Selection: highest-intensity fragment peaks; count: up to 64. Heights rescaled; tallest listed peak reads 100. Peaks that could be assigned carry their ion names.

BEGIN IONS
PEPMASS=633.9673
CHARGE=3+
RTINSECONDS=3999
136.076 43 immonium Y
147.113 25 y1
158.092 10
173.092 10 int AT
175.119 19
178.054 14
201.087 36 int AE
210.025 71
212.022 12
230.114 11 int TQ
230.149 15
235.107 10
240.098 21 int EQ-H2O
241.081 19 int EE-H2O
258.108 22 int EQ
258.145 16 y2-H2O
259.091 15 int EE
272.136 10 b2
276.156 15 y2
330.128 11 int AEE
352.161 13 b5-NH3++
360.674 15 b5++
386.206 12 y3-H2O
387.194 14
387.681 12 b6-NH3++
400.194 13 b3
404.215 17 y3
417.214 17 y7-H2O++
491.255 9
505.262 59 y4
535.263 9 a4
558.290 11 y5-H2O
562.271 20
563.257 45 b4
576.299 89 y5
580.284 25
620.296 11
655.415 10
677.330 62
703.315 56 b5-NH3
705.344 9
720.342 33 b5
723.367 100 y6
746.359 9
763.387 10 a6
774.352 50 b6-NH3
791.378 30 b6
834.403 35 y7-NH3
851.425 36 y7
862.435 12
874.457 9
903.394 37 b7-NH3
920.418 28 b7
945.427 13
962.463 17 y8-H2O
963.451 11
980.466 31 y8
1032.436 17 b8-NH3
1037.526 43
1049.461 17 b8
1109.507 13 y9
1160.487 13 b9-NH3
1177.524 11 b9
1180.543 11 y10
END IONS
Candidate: DRQYR[+0.9840]AEEQFATQEK, 0.90
Modified residues: citrullination on R5
Molecular formula: C80H122N24O30
Error: +2.2 ppm
Intensity explained: 73%
Bonds covered: 13 of 14
Measured neutral mass: 1898.880 Da

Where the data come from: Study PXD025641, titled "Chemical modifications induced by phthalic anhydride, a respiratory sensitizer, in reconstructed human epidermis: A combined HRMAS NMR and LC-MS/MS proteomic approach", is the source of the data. This one is from Homo sapiens. Sample details: material: reconstructed human epidermis. Digestion of the proteins employed trypsin. Instrument for these spectra: Q Exactive HF.